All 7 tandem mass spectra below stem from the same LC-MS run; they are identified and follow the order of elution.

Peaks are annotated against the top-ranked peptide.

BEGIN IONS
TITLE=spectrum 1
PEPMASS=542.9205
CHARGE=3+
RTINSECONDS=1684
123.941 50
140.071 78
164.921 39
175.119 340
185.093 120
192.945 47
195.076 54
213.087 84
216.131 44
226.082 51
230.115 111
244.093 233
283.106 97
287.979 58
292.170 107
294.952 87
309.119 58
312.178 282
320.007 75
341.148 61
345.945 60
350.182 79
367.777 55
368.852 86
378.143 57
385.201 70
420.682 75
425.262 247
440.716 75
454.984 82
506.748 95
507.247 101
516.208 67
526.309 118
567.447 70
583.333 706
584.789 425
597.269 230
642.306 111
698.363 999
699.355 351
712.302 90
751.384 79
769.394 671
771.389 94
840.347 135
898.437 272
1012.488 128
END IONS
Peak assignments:
- 698.363: y6
- 583.333: y5
- 769.394: y7
- 584.789: y11++
- 175.119: y1
- 312.178: y2
- 898.437: y8
- 425.262: y3
- 244.093: int. NE
- 597.269: b6-H2O
- 840.347: b8-H2O
- 1012.488: y9
- 526.309: y4
- 642.306: y12++
- 230.115: b2
- 292.170: y5++
- 507.247: y9++ isotope
- 506.748: y9++
- 712.302: b7-NH3
- 213.087: b2-NH3
- 751.384: y7-H2O
- 440.716: y8-H2O++
- 385.201: y7++
- 516.208: b5
- 226.082: int. NE-H2O
Likeliest peptide: QTNN[Deamidated]GVNEADGTIHR (confidence 0.95)
Matched intensity: 76%
Cleavages seen: 13 of 14

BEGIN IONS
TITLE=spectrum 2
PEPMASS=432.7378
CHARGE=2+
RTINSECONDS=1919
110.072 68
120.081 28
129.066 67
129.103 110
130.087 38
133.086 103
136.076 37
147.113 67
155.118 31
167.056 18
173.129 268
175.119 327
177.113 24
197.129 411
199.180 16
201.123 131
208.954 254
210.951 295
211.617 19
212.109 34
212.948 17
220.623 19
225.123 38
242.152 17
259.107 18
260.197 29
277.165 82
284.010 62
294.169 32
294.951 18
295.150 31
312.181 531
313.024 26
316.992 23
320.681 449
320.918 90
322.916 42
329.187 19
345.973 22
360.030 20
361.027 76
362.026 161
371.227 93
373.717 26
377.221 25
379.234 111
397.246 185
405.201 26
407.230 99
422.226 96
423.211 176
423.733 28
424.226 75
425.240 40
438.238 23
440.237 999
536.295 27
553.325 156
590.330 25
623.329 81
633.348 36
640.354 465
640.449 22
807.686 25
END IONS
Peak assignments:
- 440.237: y3
- 312.181: y2
- 640.354: y5
- 320.681: y5++
- 197.129: a2
- 175.119: y1
- 173.129: int. IS-CO
- 397.246: a4
- 423.211: y3-NH3
- 553.325: y4
- 201.123: int. IS
- 407.230: b4-H2O
- 422.226: y3-H2O
- 277.165: y4++
- 623.329: y5-NH3
- 424.226: precursor-NH3++
- 110.072: imm(H)
- 425.240: b4
- 225.123: b2
- 294.169: y2-H2O
- 295.150: y2-NH3
- 423.733: precursor-H2O++
- 536.295: y4-NH3
- 377.221: y6++
- 242.152: int. IQ
Likeliest peptide: [Gln->pyro-Glu]-QISIQHR (confidence 0.98)
Matched intensity: 69%
Cleavages seen: 6 of 6

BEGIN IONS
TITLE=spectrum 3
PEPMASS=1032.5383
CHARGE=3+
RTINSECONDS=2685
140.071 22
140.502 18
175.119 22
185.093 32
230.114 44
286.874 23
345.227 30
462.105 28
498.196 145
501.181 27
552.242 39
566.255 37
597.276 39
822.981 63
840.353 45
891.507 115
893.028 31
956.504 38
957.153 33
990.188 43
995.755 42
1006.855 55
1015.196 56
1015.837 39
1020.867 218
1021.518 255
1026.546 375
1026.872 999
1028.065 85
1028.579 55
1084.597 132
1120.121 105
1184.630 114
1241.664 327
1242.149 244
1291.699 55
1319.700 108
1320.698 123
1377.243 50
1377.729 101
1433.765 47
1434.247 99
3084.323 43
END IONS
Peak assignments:
- 1026.872: precursor-NH3+++
- 1026.546: precursor-H2O+++
- 1241.664: y22++
- 498.196: b5-NH3
- 1084.597: y19++
- 891.507: y15++
- 1184.630: y21++
- 1319.700: y24++
- 1120.121: y20++
- 822.981: y14++
- 1433.765: y26++
- 840.353: b8-NH3
- 230.114: b2
- 345.227: y3
- 175.119: y1
Likeliest peptide: QTNNGVNEADGTIHRPISVTLFKEELGR (confidence 0.90)
Matched intensity: 58%
Cleavages seen: 10 of 27

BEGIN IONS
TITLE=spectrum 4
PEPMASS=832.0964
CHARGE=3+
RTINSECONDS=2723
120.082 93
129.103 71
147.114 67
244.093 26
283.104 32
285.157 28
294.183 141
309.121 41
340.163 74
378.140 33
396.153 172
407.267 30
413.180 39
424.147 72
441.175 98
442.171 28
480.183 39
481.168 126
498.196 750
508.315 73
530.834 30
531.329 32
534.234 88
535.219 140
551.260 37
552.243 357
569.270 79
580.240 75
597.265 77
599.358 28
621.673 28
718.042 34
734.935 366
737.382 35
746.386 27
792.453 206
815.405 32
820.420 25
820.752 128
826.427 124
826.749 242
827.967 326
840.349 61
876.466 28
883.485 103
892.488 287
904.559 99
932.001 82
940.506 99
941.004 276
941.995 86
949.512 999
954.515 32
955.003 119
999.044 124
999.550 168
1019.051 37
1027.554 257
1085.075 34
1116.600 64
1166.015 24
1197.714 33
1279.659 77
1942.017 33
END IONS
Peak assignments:
- 949.512: y17++
- 498.196: b5
- 734.935: y13++
- 827.967: y15++
- 892.488: y16++
- 941.004: y17-NH3++
- 1027.554: y19++
- 792.453: y14++
- 999.550: y18++ isotope
- 294.183: y2
- 481.168: b5-NH3
- 826.427: precursor-NH3+++
- 999.044: y18++
- 883.485: y16-H2O++
- 940.506: y17-H2O++
- 904.559: y8
- 441.175: b4
- 120.082: imm(F)
- 569.270: a6
- 597.265: b6
- 580.240: b6-NH3
- 508.315: y4
- 424.147: b4-NH3
- 129.103: y1-H2O
- 147.114: y1
- 840.349: b8
- 309.121: b3-H2O
- 413.180: a4
- 480.183: b5-H2O
- 1019.051: y19-NH3++
- 1197.714: y10
- 407.267: y3
- 530.834: y9++
- 599.358: y10++
- 244.093: int. NE
Likeliest peptide: [Gln->pyro-Glu]-QTNNGVNEADGTIHRPISVTLFK (confidence 0.99)
Matched intensity: 72%
Cleavages seen: 14 of 22

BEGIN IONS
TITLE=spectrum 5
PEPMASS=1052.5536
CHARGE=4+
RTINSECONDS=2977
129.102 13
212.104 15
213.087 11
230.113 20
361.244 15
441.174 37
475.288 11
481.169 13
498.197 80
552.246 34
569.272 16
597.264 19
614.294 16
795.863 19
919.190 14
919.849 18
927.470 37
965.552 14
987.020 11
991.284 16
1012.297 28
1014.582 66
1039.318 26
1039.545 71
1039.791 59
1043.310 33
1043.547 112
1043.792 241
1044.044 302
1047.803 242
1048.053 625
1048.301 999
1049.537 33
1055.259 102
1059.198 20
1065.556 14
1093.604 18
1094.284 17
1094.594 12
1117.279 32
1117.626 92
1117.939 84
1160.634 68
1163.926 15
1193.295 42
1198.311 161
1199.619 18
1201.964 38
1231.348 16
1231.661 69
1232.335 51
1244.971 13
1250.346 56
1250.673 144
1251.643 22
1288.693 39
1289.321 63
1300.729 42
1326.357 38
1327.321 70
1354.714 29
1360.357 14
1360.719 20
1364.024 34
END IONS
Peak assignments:
- 1048.301: precursor-NH3++++ isotope
- 1048.053: precursor-NH3++++
- 1047.803: precursor-H2O++++
- 1198.311: y32+++
- 1250.673: y34+++ isotope
- 1055.259: y28+++
- 498.197: b5-NH3
- 1014.582: y9
- 1250.346: y34+++
- 1326.357: y36+++
- 441.174: b4-NH3
- 1117.279: y30+++
- 230.113: b2
- 597.264: b6-NH3
- 795.863: b15-NH3++
- 1093.604: y29+++
- 1231.348: y33+++
- 614.294: b6
- 1163.926: b32+++
- 212.104: b2-H2O
- 361.244: y3
- 919.190: y24+++
- 129.102: y1-H2O
- 475.288: y4
- 213.087: b2-NH3
Likeliest peptide: QTNNGVNEADGTIHRPISVTLFKEELGRDPSLLENTLK picked at isotope +1 (confidence 0.90)
Matched intensity: 59%
Cleavages seen: 12 of 37

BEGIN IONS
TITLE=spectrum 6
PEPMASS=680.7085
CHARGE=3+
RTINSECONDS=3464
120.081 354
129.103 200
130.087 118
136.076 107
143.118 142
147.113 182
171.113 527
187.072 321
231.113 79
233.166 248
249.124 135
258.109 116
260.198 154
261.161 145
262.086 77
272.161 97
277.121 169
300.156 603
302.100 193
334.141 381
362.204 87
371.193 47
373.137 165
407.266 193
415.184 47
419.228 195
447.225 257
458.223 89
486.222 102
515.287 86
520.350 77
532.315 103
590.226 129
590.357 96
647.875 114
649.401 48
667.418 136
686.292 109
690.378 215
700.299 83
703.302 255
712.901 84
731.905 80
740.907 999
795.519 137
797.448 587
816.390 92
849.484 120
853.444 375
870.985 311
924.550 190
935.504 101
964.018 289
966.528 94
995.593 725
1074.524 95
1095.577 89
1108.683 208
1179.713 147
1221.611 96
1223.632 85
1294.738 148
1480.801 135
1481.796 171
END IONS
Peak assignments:
- 740.907: y13++
- 995.593: y8
- 300.156: b3
- 797.448: y14++
- 171.113: b2
- 334.141: int. GEF
- 120.081: imm(F)
- 187.072: int. GE
- 870.985: y15++
- 964.018: y17++
- 447.225: b4
- 233.166: int. FL-CO
- 1108.683: y9
- 129.103: y1-H2O
- 419.228: a4
- 407.266: y3
- 302.100: int. GED
- 924.550: y7
- 147.113: y1
- 1481.796: y13 isotope
- 277.121: int. EF
- 373.137: int. GEDA
- 260.198: y2
- 1294.738: y11
- 1179.713: y10
- 261.161: int. FL
- 143.118: a2
- 795.519: y6
- 667.418: y5
- 249.124: int. EF-CO
- 1480.801: y13
- 130.087: y1-NH3
- 647.875: y11++
- 935.504: y16++
- 272.161: a3
- 590.357: y10++
- 731.905: y13-H2O++
- 520.350: y4
- 415.184: int. LGED
- 371.193: int. DAIA
Likeliest peptide: LGEFLGEDAIAEKFLFLK (confidence 0.99)
Matched intensity: 77%
Cleavages seen: 16 of 17

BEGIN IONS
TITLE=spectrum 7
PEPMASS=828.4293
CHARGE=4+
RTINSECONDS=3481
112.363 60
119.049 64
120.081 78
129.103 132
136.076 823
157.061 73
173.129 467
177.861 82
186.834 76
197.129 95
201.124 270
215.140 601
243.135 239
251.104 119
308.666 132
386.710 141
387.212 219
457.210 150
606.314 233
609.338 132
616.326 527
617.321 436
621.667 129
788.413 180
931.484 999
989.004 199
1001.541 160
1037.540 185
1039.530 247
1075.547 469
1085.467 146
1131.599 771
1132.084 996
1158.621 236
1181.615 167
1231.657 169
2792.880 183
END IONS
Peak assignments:
- 931.484: y15++
- 136.076: imm(Y)
- 1131.599: y19++
- 215.140: a2
- 173.129: int. TV-CO
- 201.124: int. TV
- 1039.530: y17++
- 243.135: b2
- 1158.621: y9
- 606.314: y4
- 989.004: y16++
- 1231.657: y21++
- 251.104: int. YS
- 197.129: int. PV
- 120.081: imm(F)
Likeliest peptide: ELYSAGNLTVLATDPLLHQDPVQLDFHFR picked at isotope +1 (confidence 0.85)
Matched intensity: 53%
Cleavages seen: 8 of 28

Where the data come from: organism=Homo sapiens. Proteins were proteolysed with trypsin. MS2 fragmentation method: HCD.